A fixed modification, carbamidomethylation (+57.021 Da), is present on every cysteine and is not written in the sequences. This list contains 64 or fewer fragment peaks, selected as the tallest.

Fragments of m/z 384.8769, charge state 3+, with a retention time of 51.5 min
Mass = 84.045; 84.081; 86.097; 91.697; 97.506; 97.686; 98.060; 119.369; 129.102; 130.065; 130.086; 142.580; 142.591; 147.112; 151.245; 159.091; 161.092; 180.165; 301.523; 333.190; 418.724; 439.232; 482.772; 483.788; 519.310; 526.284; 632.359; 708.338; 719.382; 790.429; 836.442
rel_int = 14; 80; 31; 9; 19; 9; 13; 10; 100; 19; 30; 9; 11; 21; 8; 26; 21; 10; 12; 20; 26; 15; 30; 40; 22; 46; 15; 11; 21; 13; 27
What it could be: {"TSKFRAEWK": "99%"}
Modifications: none; Molecular formula: C53H81N15O14; Calculated monoisotopic mass: 1151.6087 Da; Share of listed intensity explained: 60%; Bond coverage: 5 of 8; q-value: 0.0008; Order taken from the database: F4-E7
Ion assignments: y_1-H2O (129.102), immonium K-NH3 (84.081), y_8^2 (526.284), y_1-NH3 (130.086), y_7^2 (482.772), y_6 (836.442), immonium W (159.091), y_6^2 (418.724), y_1 (147.112), a_2 (161.092), y_2 (333.190), immonium E-H2O (84.045)

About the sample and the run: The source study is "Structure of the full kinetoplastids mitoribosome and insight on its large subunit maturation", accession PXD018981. The study's record names Leishmania tarentolae and Trypanosoma cruzi cruzi. The digesting enzyme was trypsin. Recorded on Q Exactive.